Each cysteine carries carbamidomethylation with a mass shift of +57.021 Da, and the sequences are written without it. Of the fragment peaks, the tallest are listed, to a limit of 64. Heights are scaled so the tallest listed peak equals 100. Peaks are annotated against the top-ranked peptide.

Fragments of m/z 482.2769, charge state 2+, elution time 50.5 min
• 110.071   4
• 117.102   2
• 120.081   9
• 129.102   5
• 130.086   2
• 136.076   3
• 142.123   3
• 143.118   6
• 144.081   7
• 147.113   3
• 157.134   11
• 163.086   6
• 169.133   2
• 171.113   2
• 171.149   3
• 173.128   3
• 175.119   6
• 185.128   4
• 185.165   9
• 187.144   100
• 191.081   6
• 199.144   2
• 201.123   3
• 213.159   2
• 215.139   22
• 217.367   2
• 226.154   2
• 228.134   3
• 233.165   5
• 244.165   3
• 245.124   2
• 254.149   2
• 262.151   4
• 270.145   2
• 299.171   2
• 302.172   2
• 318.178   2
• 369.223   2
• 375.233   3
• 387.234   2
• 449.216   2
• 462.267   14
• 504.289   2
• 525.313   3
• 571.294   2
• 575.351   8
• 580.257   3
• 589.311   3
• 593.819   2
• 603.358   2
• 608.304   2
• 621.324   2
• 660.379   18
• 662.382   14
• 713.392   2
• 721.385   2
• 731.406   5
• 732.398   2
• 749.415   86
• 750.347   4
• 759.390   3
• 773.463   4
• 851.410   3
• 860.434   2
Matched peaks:
175.12 → y1 +R
262.15 → y2 +S
375.23 → y3 +L
462.27 → y4 +S
575.35 → y5 +L
662.38 → y6 +S
749.42 → y7 +S
215.14 → b2 +TL
302.17 → b3 +S
245.12 → y2-NH3
731.41 → y7-H2O
187.14 → a2
173.13 → int(LS-CO)
201.12 → int(LS)
Peptide: TLSSLSLSR
ID confidence: 99%
Modifications: none; Molecular formula: C40H74N12O15; Error: -0.4 ppm; Intensity explained: 60%; Taxon: Phaffia rhodozyma; Order not fixed by the main ion series: T1-L2

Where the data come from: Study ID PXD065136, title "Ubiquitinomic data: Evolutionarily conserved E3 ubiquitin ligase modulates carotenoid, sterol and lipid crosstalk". The sample was prepared from Phaffia rhodozyma. Sample details: strain: CBS 6938; genotype: wild type; material: cells; time: 12 h culture; extract: K-ε-GG ubiquitin remnant peptide enrichment. Proteins were cut into peptides with trypsin. Tandem mass spectra were obtained on Q Exactive HF-X by means of HCD fragmentation.